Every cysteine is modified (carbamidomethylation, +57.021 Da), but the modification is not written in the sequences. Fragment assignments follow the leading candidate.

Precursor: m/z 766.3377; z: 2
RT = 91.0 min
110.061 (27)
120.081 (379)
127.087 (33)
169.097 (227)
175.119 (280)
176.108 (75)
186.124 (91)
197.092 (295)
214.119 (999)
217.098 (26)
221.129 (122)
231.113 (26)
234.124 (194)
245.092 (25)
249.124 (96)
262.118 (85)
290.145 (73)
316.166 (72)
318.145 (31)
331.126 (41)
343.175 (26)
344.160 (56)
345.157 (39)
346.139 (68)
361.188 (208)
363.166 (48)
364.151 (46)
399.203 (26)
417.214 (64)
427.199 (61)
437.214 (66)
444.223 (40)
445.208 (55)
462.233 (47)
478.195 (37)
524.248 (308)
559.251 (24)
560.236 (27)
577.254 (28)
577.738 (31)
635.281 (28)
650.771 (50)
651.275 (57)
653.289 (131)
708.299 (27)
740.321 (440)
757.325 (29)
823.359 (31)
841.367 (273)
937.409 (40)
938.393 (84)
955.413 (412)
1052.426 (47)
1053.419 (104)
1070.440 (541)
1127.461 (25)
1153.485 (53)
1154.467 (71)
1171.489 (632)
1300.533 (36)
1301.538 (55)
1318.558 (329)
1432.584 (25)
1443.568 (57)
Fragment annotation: 175.119: y1; 290.145: y2; 437.214: y3; 524.248: y4; 653.289: y5; 740.321: y6; 841.367: y7; 955.413: y8; 1070.440: y9; 1171.489: y10; 1318.558: y11; 1432.584: y12; 214.119: b2; 361.188: b3; 462.233: b4; 635.281: y5-H2O; 823.359: y7-H2O; 937.409: y8-H2O; 938.393: y8-NH3; 1052.426: y9-H2O; 1053.419: y9-NH3; 1153.485: y10-H2O; 1154.467: y10-NH3; 577.738: y10-NH3++; 1300.533: y11-H2O; 1301.538: y11-NH3; 650.771: y11-H2O++; 651.275: y11-NH3++; 197.092: b2-NH3; 343.175: b3-H2O; 344.160: b3-NH3; 444.223: b4-H2O; 445.208: b4-NH3; 559.251: b5-H2O; 560.236: b5-NH3; 186.124: a2; 757.325: parent-H2O++; 221.129: internal-FT-CO; 231.113: internal-FT-H2O; 234.124: internal-NF-CO; 249.124: internal-FT; 262.118: internal-NF; 331.126: internal-TDN; 345.157: internal-NFT-H2O; 346.139: internal-FTD-H2O; 363.166: internal-NFT; 364.151: internal-FTD; 478.195: internal-NFTD; 120.081: imm(F)
Possible sequences:
#1 VNFTDNTSESFDR (high)
PTMs: none
Chemical formula: C64H94N18O26
Share of listed intensity explained: 90%
Bond coverage: 12 of 12
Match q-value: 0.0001

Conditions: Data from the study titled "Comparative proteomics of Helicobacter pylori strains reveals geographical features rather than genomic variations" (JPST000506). Conditions of this sample: organism: Helicobacter pylori. The protein sample was treated with trypsin for digestion.